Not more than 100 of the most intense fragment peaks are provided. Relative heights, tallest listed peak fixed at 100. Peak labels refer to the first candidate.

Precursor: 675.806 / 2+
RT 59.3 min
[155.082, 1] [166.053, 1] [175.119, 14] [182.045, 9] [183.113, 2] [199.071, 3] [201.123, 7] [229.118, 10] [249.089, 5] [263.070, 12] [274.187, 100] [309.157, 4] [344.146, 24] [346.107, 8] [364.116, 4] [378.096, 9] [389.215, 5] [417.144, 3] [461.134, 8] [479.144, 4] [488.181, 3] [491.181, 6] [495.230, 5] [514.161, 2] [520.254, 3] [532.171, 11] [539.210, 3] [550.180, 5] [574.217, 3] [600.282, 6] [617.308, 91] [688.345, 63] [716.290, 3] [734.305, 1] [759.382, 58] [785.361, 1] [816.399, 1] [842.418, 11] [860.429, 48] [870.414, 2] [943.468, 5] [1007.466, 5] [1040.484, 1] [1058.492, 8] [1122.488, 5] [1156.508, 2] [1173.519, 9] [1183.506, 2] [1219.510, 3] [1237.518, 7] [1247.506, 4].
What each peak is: y1 175.119 | a2 201.123 | b2 229.118 | int(M(+15.99)T) 249.089 | int(DM(+15.99)) 263.070 | y2 274.187 | b3 344.146 | int(DM(+15.99)T-H2O) 346.107 | int(DM(+15.99)T) 364.116 | int(DDM(+15.99)) 378.096 | y3 389.215 | int(DDM(+15.99)T) 479.144 | b4 491.181 | y9-H2O^2 495.230 | y4 520.254 | b5-H2O 574.217 | y5-NH3 600.282 | y5 617.308 | y6 688.345 | b7-H2O 716.290 | b7 734.305 | y7 759.382 | y8-H2O 842.418 | y8 860.429 | y9-CH4SO 943.468 | y9 1007.466 | y10-CH4SO 1058.492 | y10 1122.488 | y11-CH4SO 1173.519 | y11-H2O 1219.510 | y11 1237.518
Proposed peptide: IDDM(+15.99)TAAPMDVR
Confidence: almost certain
Monoisotopic mass: 1349.5955 Da; Explained intensity: 89%; From protein: Replication protein A 32 kDa subunit (RPA2, P15927); Position in protein: 94-105; Organism: Homo sapiens; Neutral mass: 1349.597 Da

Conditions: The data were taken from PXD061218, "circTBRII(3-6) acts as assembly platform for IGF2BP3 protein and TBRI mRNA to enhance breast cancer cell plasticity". Source species: Homo sapiens. The sample: strain: MDA-MB-231; material: cell lysate; extract: RNA pull-down with biotinylated antisense probe, on-bead tryptic digest. The proteins underwent trypsin digestion. Acquired on Orbitrap Exploris 480 with HCD.